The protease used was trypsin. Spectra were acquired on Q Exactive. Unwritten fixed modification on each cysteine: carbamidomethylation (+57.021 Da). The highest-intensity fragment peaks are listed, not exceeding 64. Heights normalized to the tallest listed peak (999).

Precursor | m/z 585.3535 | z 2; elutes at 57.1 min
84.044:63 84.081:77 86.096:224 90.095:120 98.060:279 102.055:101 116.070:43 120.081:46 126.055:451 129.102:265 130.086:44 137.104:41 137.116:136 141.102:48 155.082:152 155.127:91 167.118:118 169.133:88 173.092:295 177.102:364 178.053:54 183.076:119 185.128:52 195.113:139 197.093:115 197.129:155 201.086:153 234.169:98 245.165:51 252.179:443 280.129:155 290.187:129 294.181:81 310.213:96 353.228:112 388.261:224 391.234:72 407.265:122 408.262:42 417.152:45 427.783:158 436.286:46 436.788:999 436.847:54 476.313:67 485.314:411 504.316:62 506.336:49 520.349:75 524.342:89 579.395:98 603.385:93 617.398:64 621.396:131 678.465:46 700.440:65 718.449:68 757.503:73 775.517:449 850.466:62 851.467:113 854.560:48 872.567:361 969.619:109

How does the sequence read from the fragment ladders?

A neutral mass of 1168.692 Da follows from the precursor at m/z 585.3535 with charge 2+.

y ions in order from the C-terminus, measured from water plus a proton (19.018):
y1 155.127: +136.109 = K(+8.01)
y2 252.179: +97.052 = P
y3 353.228: +101.049 = T
y5 579.395: +226.167 = a gap consistent with L/I + L/I
y6 678.465: +99.070 = V
y7 775.517: +97.052 = P
y8 872.567: +97.050 = P
y9 969.619: +97.052 = P
Delta mass, final y ion to intact peptide (MH+): 200.08 = a gap (could be A + E, in either order)

These singly charged ions give only part of the sequence: <gap 200.08>PPPV<gap 226.167>TPK[Label:13C(6)15N(2)].

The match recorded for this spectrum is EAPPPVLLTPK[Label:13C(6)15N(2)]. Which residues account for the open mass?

200.08 Da is EA, whose residues add up to 200.080.
226.167 Da is LL, whose residues add up to 226.168.
Its calculated mass is 1168.695 Da, and the precursor gives 1168.692.

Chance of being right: 0.99
Peak labels:
155.13: y(1)
252.18: y(2)
353.23: y(3)
579.40: y(5)
678.47: y(6)
775.52: y(7)
388.26: y(7)^2+
872.57: y(8)
436.79: y(8)^2+
969.62: y(9)
485.31: y(9)^2+
201.09: b(2)
137.12: y(1)-18
234.17: y(2)-18
757.50: y(7)-18
854.56: y(8)-18
427.78: y(8)-18^2+
476.31: y(9)-18^2+
183.08: b(2)-18
280.13: b(3)-18
102.06: a(1)
173.09: a(2)
167.12: PP-28 internal
169.13: PV-28 internal
195.11: PP internal
197.13: PV internal
294.18: PPV internal
310.21: PVL internal
391.23: PPPV internal
407.27: PPVL internal
504.32: PPPVL internal
520.35: PPVLL internal
524.34: PVLLT internal
617.40: PPPVLL internal
621.40: PPVLLT internal
84.04: immonium E-18
86.10: immonium L/I